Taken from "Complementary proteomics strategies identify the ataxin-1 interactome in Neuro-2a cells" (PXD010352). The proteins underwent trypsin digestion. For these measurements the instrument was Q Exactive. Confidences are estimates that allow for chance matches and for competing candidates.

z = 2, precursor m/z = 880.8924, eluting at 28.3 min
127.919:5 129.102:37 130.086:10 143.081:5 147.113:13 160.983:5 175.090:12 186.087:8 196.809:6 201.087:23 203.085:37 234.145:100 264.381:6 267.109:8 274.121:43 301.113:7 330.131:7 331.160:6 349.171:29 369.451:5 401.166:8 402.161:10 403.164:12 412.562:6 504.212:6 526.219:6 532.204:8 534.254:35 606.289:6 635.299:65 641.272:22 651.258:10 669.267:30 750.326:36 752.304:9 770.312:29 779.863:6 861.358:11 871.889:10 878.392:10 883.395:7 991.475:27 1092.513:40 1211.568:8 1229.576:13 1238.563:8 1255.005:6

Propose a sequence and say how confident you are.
{"MAAEEHTLQDTGQDSK": "very strong"}

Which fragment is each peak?
ion	m/z
y1	147.113
y2	234.145
y3	349.171
y5	534.254
y6	635.299
y7	750.326
y8	878.392
y9	991.475
y10	1092.513
y11	1229.576
b2	203.085
b3	274.121
b4	403.164
b5	532.204
b6	669.267
b7	770.312
b8	883.395
y1-18	129.102
y1-17	130.086
y3-18	331.160
y8-17	861.358
y11-18	1211.568
y11-18(2+)	606.289
b6-18	651.258
b7-18	752.304
a2	175.090
a5	504.212
a6	641.272
p-18(2+)	871.889
internal AA	143.081
internal GQ	186.087
internal AE	201.087
internal EH	267.109
internal GQD	301.113
internal AEE	330.131
internal AAEE	401.166
internal QDTG	402.161

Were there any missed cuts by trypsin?
None present.

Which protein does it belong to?
Arginine and glutamate rich 1 (Arglu1, A0A140LIS5), residues 193 to 208.